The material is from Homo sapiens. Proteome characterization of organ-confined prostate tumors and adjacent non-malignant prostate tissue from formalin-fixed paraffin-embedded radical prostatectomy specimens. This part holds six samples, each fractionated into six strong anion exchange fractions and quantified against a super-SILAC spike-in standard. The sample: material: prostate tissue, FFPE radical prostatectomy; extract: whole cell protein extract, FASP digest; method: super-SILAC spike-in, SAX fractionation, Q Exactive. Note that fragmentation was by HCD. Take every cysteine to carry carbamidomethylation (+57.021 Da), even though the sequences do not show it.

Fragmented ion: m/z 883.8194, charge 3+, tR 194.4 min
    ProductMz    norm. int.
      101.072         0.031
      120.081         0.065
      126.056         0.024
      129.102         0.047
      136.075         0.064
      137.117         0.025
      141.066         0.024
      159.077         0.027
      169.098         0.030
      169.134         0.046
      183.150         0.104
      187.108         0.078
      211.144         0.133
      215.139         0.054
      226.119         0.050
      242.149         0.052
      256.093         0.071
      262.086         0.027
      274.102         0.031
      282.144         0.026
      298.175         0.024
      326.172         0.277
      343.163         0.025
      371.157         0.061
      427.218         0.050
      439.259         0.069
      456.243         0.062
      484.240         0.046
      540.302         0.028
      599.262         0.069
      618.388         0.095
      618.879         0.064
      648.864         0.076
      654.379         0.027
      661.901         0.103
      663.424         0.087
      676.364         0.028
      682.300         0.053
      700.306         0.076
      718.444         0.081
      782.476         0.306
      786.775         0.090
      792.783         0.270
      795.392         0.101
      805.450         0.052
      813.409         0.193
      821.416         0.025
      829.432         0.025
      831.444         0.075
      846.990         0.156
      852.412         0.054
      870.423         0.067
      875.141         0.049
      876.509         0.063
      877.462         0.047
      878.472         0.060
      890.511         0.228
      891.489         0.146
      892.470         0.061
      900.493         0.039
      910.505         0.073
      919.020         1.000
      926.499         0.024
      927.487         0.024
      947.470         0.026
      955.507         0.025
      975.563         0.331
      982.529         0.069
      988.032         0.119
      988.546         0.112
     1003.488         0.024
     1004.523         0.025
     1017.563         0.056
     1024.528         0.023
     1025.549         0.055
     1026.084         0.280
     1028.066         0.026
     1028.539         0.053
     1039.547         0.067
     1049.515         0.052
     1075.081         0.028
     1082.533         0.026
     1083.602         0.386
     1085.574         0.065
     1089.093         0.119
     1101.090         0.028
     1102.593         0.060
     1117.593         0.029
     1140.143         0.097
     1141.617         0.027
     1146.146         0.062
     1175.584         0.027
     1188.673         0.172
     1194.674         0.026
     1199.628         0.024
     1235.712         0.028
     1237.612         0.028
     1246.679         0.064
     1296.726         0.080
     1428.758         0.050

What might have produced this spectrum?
{"ASDPLDTLGSEGALSPGGVASLLRLPR": "99%"}

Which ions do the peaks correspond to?
141.07 -> b2-H2O, 159.08 -> b2, 183.15 -> int(PL-CO), 211.14 -> int(PL), 215.14 -> int(TL), 242.15 -> int(GAL), 256.09 -> b3-H2O, 274.10 -> b3, 298.18 -> int(LSP), 326.17 -> int(DPL), 343.16 -> a4, 371.16 -> b4, 427.22 -> int(PLDT), 456.24 -> a5, 484.24 -> b5, 540.30 -> int(PLDTL), 599.26 -> b6, 618.39 -> y12++, 661.90 -> y13++, 682.30 -> b7-H2O, 700.31 -> b7, 718.44 -> y14++, 782.48 -> y16++, 792.78 -> y24+++, 795.39 -> b8-H2O, 813.41 -> b8, 846.99 -> y17++, 852.41 -> b9-H2O, 870.42 -> b9, 890.51 -> y18++, 910.51 -> y19-NH3++, 919.02 -> y19++, 975.56 -> y20++, 1017.56 -> y21-NH3++, 1026.08 -> y21++, 1075.08 -> y22-NH3++, 1083.60 -> y22++, 1140.14 -> y23++, 1188.67 -> y24++